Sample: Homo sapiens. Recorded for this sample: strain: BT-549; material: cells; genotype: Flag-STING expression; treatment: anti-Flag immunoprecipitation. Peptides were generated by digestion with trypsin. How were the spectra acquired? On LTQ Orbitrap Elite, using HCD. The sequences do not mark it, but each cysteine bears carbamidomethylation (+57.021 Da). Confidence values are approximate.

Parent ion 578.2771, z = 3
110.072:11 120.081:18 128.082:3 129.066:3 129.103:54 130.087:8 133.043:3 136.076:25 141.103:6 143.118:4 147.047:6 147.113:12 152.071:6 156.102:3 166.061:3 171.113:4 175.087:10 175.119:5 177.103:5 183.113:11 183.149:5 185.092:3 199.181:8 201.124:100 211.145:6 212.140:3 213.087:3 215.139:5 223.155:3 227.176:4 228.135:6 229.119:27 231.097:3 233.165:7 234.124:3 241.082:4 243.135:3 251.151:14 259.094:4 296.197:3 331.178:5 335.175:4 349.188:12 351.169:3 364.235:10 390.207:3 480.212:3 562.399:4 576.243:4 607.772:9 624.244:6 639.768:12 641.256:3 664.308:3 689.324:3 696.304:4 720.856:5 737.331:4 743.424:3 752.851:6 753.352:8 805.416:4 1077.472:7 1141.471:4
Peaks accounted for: 147.113 y1 +K; 335.175 y3 +GM; 624.244 y5 +CE; 737.331 y6 +L; 1141.471 y9 +M[Oxidation]QE; 639.768 y10^2+ +H; 696.304 y11^2+ +L; 752.851 y12^2+ +L; 229.119 b2 +DL; 129.103 y1-18; 130.087 y1-17; 1077.472 y9-64; 607.772 y10-64^2+; 664.308 y11-64^2+; 720.856 y12-64^2+; 201.124 a2; 364.235 internal LLH; 110.072 H immonium; 133.043 C(cam) immonium; 753.352 y12^2+ M+1
Rank 1: DLLLHM[Oxidation]QELCEGMK
Confidence in the match: 98%
Molecular formula: C72H121N19O24S3; Calculated mass: 1731.7994 Da; Matched intensity: 55%; Bonds covered: 8 of 13; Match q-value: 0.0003; Precursor neutral mass: 1731.809 Da